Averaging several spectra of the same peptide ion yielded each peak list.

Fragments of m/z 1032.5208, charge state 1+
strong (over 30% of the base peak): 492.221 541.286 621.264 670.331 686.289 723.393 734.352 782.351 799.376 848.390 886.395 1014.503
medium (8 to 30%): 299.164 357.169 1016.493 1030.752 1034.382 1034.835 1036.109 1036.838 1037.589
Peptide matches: {"AINLEEESK": "99%"}
Calculated monoisotopic mass: 1031.5135 Da; Matched intensity: 76%; Cleavages seen: 7 of 8; Source protein: ATP synthase subunit beta, chloroplastic (atpB, P00827); Location: 487-495; Species: Zea mays
Labelled peaks:
b3 299.164
int(NLE) 357.169
y4 492.221
b5 541.286
y5 621.264
b6 670.331
y6 734.352
b7-17 782.351
b7 799.376
y7 848.390
b8 886.395
p-18 1014.503

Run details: The specimen is from Zea mays. How were the ions fragmented? By CID.